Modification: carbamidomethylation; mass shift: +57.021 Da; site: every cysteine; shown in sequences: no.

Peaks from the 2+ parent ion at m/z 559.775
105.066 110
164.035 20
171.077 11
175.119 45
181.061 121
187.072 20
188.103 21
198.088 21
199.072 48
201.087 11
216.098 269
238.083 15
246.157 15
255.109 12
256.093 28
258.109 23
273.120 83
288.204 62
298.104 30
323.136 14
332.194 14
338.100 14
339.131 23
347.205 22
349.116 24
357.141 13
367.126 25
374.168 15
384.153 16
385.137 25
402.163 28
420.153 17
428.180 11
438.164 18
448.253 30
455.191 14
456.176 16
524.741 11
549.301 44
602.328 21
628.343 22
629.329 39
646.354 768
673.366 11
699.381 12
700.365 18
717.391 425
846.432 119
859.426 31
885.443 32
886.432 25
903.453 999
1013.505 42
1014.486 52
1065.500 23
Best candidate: SQGEAPTTTAR
How sure: almost certain
Alternative assignments: none
Molecular formula: C44H75N15O19 | Backbone bonds with an ion: 9 of 10 | Taxon: Mus musculus | Residues whose order the peaks leave open: S1-Q2
Marked peaks: 175.12 [y1], 187.07 [GE internal], 188.10 [a2], 198.09 [b2-H2O], 199.07 [b2-NH3], 201.09 [EA internal], 216.10 [b2], 246.16 [y2], 255.11 [b3-H2O], 256.09 [b3-NH3], 258.11 [GEA internal], 273.12 [b3], 347.21 [y3], 374.17 [a4], 384.15 [b4-H2O], 385.14 [b4-NH3], 402.16 [b4], 448.25 [y4], 455.19 [b5-H2O], 456.18 [b5-NH3], 549.30 [y5], 628.34 [y6-H2O], 629.33 [y6-NH3], 646.35 [y6], 699.38 [y7-H2O], 700.37 [y7-NH3], 717.39 [y7], 846.43 [y8], 885.44 [y9-H2O], 886.43 [y9-NH3], 903.45 [y9], 1013.51 [y10-H2O], 1014.49 [y10-NH3]

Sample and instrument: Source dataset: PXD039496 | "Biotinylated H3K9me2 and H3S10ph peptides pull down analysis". The sample material stems from Mus musculus. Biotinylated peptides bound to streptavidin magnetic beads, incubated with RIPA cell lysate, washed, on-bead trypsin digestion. The digesting enzyme was trypsin. MS used: Orbitrap Fusion Lumos. Fragment m/z values are singly charged equivalents where a charge could be assigned, and as recorded otherwise.